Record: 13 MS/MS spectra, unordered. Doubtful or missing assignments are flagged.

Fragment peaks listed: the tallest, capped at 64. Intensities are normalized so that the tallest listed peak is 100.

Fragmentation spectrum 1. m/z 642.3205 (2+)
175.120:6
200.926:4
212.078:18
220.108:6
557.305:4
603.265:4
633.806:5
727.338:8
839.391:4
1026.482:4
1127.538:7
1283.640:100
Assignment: RTLADSSYNTR
How sure: 90%
Marked peaks: 175.120 [y1] | 727.338 [y6] | 1026.482 [y9] | 1127.538 [y10] | 557.305 [b5] | 633.806 [parent-NH3(2+)] | 1283.640 [parent]

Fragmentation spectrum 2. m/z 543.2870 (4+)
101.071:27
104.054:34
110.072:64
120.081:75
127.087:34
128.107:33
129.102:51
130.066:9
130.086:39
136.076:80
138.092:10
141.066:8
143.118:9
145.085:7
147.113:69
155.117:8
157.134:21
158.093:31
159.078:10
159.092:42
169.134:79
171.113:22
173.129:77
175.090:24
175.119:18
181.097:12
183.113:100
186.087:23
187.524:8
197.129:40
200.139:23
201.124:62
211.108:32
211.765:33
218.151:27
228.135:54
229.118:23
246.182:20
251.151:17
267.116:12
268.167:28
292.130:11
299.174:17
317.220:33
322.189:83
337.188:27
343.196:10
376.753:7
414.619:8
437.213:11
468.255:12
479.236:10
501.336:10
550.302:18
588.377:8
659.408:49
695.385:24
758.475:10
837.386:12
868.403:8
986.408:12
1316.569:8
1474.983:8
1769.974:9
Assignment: LNAMYQAAHHQFVASALAVK
How sure: 90%
Marked peaks: 147.113 [y1] | 246.182 [y2] | 317.220 [y3] | 501.336 [y5] | 588.377 [y6] | 659.408 [y7] | 758.475 [y8] | 228.135 [b2] | 299.174 [b3] | 129.102 [y1-H2O] | 130.086 [y1-NH3] | 211.108 [b2-NH3] | 200.139 [a2] | 343.196 [int. ASAL] | 101.071 [Imm-Q] | 104.054 [Imm-M] | 110.072 [Imm-H] | 120.081 [Imm-F] | 136.076 [Imm-Y]

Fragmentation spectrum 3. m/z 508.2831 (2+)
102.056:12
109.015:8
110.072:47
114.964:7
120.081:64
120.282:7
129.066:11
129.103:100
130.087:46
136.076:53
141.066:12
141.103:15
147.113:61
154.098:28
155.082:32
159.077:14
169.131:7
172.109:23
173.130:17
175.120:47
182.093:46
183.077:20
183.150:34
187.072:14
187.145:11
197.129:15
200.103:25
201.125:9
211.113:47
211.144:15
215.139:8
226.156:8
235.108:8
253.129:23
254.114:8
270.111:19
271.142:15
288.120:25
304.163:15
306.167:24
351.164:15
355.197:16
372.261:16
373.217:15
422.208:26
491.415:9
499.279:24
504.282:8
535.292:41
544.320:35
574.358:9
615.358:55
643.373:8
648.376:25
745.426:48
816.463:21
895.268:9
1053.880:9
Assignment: QAAPIISGMK
How sure: 99%
Marked peaks: 147.113 [y1] | 422.208 [y4] | 535.292 [y5] | 648.376 [y6] | 745.426 [y7] | 373.217 [y7(2+)] | 816.463 [y8] | 200.103 [b2] | 271.142 [b3] | 129.103 [y1-H2O] | 130.087 [y1-NH3] | 182.093 [b2-H2O] | 183.077 [b2-NH3] | 253.129 [b3-H2O] | 254.114 [b3-NH3] | 351.164 [b4-NH3] | 172.109 [a2] | 499.279 [parent-H2O(2+)]

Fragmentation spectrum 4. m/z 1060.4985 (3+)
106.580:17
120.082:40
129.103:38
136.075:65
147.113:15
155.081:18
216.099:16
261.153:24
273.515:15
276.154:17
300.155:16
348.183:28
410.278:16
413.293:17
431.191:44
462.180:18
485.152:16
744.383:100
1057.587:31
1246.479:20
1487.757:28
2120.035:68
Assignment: GIPGGQM(ox)ANTEDVENYPGFESILGPELSNK
How sure: 60%
Alternative assignments: something else (40%)
Marked peaks: 147.113 [y1] | 261.153 [y2] | 348.183 [y3] | 744.383 [y7] | 1057.587 [y10] | 1487.757 [y14] | 129.103 [y1-H2O] | 155.081 [int. PG] | 431.191 [int. PGFE] | 120.082 [Imm-F] | 136.075 [Imm-Y]

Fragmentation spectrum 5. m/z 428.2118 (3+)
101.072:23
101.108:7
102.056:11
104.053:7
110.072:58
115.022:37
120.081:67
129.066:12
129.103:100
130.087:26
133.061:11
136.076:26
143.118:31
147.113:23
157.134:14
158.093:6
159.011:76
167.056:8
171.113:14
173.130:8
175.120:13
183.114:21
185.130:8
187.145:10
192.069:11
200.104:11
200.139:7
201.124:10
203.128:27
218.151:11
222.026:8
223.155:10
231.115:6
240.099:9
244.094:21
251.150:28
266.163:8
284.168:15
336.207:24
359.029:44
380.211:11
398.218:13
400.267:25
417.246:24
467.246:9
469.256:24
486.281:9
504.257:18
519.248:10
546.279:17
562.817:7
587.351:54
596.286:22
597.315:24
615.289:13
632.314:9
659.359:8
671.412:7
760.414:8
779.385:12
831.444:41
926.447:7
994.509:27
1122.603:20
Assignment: LDQFFQGYHK
How sure: 99%
Marked peaks: 147.113 [y1] | 284.168 [y2] | 504.257 [y4] | 632.314 [y5] | 926.447 [y7] | 779.385 [b6] | 129.103 [y1-H2O] | 130.087 [y1-NH3] | 266.163 [y2-H2O] | 615.289 [y5-NH3] | 519.248 [y8-NH3(2+)] | 201.124 [a2] | 101.072 [Imm-Q] | 101.108 [Imm-K] | 110.072 [Imm-H] | 120.081 [Imm-F] | 136.076 [Imm-Y]

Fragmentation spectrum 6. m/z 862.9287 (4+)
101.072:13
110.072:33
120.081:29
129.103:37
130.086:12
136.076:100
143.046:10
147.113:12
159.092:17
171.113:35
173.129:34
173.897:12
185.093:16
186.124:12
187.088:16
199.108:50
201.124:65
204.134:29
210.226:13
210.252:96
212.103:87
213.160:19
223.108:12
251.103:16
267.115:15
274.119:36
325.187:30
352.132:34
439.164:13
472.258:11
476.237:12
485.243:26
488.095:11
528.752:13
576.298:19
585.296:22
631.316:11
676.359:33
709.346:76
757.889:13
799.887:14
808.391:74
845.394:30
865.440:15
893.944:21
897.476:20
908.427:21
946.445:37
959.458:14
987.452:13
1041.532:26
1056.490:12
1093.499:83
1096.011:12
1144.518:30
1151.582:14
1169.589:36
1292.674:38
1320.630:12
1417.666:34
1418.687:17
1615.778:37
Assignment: ISPIRGGTDGSQLSYMGLPTPNIFTGGENFHGK
How sure: 90%
Marked peaks: 147.113 [y1] | 204.134 [y2] | 845.394 [y8] | 946.445 [y9] | 1093.499 [y10] | 1320.630 [y12] | 1417.666 [y13] | 709.346 [y13(2+)] | 1615.778 [y15] | 808.391 [y15(2+)] | 201.124 [b2] | 897.476 [b9] | 1041.532 [b11] | 1169.589 [b12] | 585.296 [b12(2+)] | 129.103 [y1-H2O] | 130.086 [y1-NH3] | 186.124 [y2-H2O] | 799.887 [y15-NH3(2+)] | 1151.582 [b12-H2O] | 576.298 [b12-H2O(2+)] | 676.359 [b14-H2O(2+)] | 757.889 [b15-H2O(2+)] | 173.129 [a2] | 171.113 [int. GL] | 185.093 [int. SP] | 199.108 [int. PT] | 212.103 [int. PN] | 223.108 [int. SY-CO] | 251.103 [int. SY] | 325.187 [int. PNI] | 352.132 [int. YMG] | 439.164 [int. SYMG] | 472.258 [int. PNIF] | 101.072 [Imm-Q] | 110.072 [Imm-H] | 120.081 [Imm-F] | 136.076 [Imm-Y]

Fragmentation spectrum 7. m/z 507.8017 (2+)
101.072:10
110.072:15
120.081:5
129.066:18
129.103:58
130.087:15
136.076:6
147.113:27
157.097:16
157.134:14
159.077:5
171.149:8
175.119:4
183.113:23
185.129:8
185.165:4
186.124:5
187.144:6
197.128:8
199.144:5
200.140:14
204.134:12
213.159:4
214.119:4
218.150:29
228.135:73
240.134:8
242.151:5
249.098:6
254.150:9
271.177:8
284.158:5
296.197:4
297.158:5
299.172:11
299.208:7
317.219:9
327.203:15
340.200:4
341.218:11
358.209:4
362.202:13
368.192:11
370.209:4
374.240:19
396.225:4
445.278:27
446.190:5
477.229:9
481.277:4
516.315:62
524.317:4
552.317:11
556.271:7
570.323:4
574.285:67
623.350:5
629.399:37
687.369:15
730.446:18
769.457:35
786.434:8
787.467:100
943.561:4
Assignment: AGVGTIAAGVAK
How sure: 99%
Marked peaks: 147.113 [y1] | 218.150 [y2] | 317.219 [y3] | 374.240 [y4] | 445.278 [y5] | 516.315 [y6] | 629.399 [y7] | 730.446 [y8] | 787.467 [y9] | 943.561 [y11] | 129.066 [b2] | 228.135 [b3] | 570.323 [b7] | 129.103 [y1-H2O] | 130.087 [y1-NH3] | 299.208 [y3-H2O] | 769.457 [y9-H2O] | 368.192 [b5-H2O] | 481.277 [b6-H2O] | 552.317 [b7-H2O] | 623.350 [b8-H2O] | 101.072 [a2] | 200.140 [a3] | 157.097 [int. GV] | 157.134 [int. IA-CO] | 159.077 [int. GT] | 185.129 [int. IA] | 214.119 [int. GVG] | 299.172 [int. AAGV]

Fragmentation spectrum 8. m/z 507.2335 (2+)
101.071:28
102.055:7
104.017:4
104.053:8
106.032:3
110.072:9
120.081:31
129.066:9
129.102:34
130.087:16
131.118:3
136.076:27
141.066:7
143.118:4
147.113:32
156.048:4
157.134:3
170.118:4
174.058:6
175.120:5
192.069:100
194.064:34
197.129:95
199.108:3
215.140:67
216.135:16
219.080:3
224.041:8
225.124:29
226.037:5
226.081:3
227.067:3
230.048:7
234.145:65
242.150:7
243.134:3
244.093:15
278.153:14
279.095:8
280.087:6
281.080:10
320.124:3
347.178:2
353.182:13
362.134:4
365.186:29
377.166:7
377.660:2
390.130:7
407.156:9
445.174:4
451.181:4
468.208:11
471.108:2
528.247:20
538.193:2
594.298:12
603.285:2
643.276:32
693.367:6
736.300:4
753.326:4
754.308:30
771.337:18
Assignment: ELQDYMSK
How sure: 99%
Marked peaks: 147.113 [y1] | 234.145 [y2] | 365.186 [y3] | 528.247 [y4] | 643.276 [y5] | 771.337 [y6] | 243.134 [b2] | 129.102 [y1-H2O] | 130.087 [y1-NH3] | 216.135 [y2-H2O] | 347.178 [y3-H2O] | 753.326 [y6-H2O] | 754.308 [y6-NH3] | 377.166 [y6-H2O(2+)] | 377.660 [y6-NH3(2+)] | 225.124 [b2-H2O] | 353.182 [b3-H2O] | 468.208 [b4-H2O] | 102.055 [a1] | 215.140 [a2] | 219.080 [int. MS] | 242.150 [int. LQ] | 244.093 [int. QD] | 407.156 [int. QDY] | 538.193 [int. QDYM] | 101.071 [Imm-Q] | 104.053 [Imm-M] | 136.076 [Imm-Y]

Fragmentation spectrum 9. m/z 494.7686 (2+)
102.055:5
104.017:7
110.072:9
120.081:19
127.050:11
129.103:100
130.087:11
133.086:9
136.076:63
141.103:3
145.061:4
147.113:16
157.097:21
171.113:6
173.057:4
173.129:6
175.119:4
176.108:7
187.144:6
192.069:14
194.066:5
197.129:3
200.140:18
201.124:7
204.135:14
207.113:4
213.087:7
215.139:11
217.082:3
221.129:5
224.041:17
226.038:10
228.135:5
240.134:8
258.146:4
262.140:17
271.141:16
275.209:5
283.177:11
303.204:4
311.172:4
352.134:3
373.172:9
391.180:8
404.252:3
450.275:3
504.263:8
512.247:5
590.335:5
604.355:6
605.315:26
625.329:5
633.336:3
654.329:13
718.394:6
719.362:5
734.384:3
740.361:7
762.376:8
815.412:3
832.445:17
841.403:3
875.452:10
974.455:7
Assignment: GVNITIEDK
How sure: 99%
Marked peaks: 147.113 [y1] | 262.140 [y2] | 391.180 [y3] | 504.263 [y4] | 605.315 [y5] | 718.394 [y6] | 832.445 [y7] | 157.097 [b2] | 271.141 [b3] | 130.087 [y1-NH3] | 373.172 [y3-H2O] | 815.412 [y7-NH3] | 129.103 [a2] | 102.055 [Imm-E]

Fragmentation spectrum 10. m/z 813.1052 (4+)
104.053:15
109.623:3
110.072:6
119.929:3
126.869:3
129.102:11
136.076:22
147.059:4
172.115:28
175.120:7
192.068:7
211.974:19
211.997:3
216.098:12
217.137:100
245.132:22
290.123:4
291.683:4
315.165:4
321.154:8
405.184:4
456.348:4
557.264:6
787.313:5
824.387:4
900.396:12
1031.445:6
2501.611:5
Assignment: MIAGGYNGSIAGGVHC[+71.0371]ADEGC[+71.0371]LMIDDHC[+71.0371]AR
How sure: 60%
Alternative assignments: something else (40%)
Marked peaks: 175.120 [y1] | 557.264 [y4] | 787.313 [y6] | 900.396 [y7] | 1031.445 [y8] | 245.132 [b2] | 217.137 [a2] | 104.053 [Imm-M] | 110.072 [Imm-H] | 136.076 [Imm-Y]

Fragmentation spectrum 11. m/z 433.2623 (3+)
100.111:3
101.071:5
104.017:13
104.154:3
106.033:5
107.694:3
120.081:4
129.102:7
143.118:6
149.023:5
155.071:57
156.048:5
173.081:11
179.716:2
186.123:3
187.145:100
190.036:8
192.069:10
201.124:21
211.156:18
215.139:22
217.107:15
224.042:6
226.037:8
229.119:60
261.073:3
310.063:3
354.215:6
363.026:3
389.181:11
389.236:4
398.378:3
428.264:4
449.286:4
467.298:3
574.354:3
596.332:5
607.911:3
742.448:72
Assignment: TIVEIPAGKLEK
How sure: 90%
Marked peaks: 389.236 [y3] | 574.354 [y5] | 742.448 [y7] | 428.264 [y8(2+)] | 215.139 [b2] | 129.102 [y1-H2O] | 187.145 [a2] | 354.215 [int. PAGK] | 467.298 [int. PAGKL]

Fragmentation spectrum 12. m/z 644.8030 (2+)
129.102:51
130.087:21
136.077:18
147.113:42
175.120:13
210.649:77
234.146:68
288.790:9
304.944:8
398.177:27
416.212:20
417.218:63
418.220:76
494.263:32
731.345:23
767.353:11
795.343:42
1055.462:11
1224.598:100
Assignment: ARDM(ox)AYAPYSK
How sure: 90%
Marked peaks: 147.113 [y1] | 234.146 [y2] | 494.263 [y4] | 795.343 [b7] | 398.177 [b7(2+)] | 1055.462 [b9] | 129.102 [y1-H2O] | 130.087 [y1-NH3] | 731.345 [b7-CH4SO] | 767.353 [a7] | 136.077 [Imm-Y]

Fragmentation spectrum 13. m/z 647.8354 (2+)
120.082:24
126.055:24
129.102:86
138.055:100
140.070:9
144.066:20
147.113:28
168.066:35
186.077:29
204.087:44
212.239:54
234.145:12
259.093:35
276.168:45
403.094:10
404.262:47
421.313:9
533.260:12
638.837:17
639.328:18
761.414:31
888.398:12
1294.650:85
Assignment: EEFKIEDTRK
How sure: 90%
Marked peaks: 147.113 [y1] | 404.262 [y3] | 761.414 [y6] | 259.093 [b2] | 129.102 [y1-H2O] | 638.837 [parent-H2O(2+)] | 639.328 [parent-NH3(2+)] | 120.082 [Imm-F]

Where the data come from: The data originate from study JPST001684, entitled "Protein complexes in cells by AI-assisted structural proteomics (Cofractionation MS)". The biological source of the sample is Bacillus subtilis subsp. subtilis str. 168. Peptides were produced with trypsin as the protease. Acquisition instrument: Q Exactive.